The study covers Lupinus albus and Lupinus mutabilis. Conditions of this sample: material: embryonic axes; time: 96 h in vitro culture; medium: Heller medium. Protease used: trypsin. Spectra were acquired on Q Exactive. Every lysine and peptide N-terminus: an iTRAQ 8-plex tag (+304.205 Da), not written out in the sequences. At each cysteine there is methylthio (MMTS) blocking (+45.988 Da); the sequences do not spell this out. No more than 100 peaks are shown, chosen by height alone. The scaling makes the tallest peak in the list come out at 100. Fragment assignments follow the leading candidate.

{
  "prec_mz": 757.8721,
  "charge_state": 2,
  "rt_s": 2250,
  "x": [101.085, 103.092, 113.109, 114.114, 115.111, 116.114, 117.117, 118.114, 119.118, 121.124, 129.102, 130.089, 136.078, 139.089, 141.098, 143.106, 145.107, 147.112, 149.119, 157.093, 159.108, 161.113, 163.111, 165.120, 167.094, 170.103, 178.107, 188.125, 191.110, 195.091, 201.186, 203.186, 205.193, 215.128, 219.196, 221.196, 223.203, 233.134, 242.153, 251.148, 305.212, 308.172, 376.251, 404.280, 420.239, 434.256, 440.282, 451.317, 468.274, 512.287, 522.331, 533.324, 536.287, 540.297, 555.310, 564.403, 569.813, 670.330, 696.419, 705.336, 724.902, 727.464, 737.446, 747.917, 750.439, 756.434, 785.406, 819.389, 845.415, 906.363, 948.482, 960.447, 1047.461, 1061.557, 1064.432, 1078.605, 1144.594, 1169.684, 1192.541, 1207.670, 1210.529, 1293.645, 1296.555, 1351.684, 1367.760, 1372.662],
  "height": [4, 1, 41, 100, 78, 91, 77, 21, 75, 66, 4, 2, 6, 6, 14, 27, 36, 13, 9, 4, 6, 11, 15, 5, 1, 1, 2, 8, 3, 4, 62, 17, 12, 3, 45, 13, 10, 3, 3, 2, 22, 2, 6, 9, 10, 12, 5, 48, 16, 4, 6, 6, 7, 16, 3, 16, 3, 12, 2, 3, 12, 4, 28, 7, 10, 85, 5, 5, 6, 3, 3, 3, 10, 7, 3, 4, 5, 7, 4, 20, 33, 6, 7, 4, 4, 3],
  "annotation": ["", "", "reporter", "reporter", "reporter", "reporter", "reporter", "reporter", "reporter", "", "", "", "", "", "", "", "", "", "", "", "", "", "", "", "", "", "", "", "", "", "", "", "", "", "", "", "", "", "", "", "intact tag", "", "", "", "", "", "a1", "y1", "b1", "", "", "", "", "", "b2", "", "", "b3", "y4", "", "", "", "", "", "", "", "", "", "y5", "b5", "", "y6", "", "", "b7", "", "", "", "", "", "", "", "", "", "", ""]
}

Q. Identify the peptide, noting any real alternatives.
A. {"YSDCSSAK": "very high"}

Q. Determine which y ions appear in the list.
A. y1, y4, y5 and y6.

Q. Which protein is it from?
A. Peptidyl-prolyl cis-trans isomerase (Lalb_Chr16g0391191, A0A6A5MQF0, Lupinus albus), residues 105 to 112 (other genes whose proteins hold it: 3).

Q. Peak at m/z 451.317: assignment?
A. The signal at m/z 451.317 is annotated y1: the last residue (K), charge 1+.